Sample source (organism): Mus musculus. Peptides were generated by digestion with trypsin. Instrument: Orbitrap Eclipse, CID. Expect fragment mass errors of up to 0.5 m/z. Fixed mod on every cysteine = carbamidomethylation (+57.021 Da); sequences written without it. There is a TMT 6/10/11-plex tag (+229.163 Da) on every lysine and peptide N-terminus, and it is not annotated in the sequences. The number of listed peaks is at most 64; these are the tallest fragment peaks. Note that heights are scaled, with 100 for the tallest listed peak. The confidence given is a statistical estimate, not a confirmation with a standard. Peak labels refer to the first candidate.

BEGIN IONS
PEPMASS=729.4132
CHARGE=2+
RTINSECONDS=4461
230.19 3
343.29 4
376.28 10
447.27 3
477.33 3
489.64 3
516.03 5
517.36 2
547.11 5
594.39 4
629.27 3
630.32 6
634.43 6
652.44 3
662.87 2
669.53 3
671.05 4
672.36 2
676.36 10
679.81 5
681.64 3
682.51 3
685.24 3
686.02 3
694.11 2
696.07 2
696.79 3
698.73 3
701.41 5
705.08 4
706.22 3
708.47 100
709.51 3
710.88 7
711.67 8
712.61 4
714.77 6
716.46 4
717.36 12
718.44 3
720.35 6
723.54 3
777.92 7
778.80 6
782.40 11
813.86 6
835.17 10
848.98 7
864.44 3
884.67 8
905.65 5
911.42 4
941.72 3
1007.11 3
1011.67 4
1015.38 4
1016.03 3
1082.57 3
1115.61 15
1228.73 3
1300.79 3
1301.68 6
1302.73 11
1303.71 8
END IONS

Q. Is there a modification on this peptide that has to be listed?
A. No modification to report.

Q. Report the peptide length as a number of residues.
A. 9 residues long.

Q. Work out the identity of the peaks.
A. 376.28 -> y1+ | 447.27 -> y2+ | 594.39 -> y3+ | 782.40 -> y5+ | 911.42 -> y6+ | 1115.61 -> y8+ | 343.29 -> b1+ | 676.36 -> b4+ | 864.44 -> b6+ | 1082.57 -> b8+ | 708.47 -> y4-NH3+ | 720.35 -> p-H2O++ | 709.51 -> y4-NH3+ M+1

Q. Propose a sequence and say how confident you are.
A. IGFEGMFAK
Estimated confidence: 99%
Other candidates: none